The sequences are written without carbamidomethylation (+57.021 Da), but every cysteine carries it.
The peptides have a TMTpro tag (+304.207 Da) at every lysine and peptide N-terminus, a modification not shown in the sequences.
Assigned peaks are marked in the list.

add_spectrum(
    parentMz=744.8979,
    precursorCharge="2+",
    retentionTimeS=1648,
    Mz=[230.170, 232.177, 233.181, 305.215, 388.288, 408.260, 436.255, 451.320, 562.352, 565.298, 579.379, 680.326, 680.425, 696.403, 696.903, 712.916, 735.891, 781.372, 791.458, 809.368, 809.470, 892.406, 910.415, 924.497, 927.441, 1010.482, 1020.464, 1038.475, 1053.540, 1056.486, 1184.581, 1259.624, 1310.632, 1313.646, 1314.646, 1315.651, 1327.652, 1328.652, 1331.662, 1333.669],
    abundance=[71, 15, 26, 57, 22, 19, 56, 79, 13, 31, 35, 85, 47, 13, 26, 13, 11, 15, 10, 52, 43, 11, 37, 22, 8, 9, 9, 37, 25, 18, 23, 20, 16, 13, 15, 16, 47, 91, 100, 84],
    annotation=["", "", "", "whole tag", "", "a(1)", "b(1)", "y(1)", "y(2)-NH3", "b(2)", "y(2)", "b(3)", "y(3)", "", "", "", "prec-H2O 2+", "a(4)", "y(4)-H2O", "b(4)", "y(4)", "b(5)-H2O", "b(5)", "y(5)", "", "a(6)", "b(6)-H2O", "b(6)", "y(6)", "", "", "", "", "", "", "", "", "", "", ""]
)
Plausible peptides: {"MEDETQK": "99%"}
Mods: only the fixed ones; Formula: C50[13C]14H107N11[15N]4O22S; Calculated mass: 1487.7787 Da; Error: +1.7 ppm; Matched intensity: 53%; Bonds covered: 6 of 6; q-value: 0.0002; Source protein: Phosphatidylinositol transfer protein beta isoform (PITPNB, P48739); Protein positions: 246-252; Organism: Homo sapiens; Measured neutral mass: 1487.781 Da

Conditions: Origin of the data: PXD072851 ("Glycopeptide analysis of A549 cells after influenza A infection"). Host proteins cross-linked to influenza A haemagglutinin were knocked down by siRNA in A549 cells, and the effect on the host proteome and on haemagglutinin glycosylation after infection was measured. Full proteome and glycopeptide-enriched samples were TMT-labelled, pooled and pre-fractionated before LC-MS/MS; these runs are full-proteome fractions of one TMT set. Sample details: organism: Homo sapiens; influenza A virus; strain: A549; material: cells; fraction: F13. Protease: trypsin. Precursors were fragmented using HCD.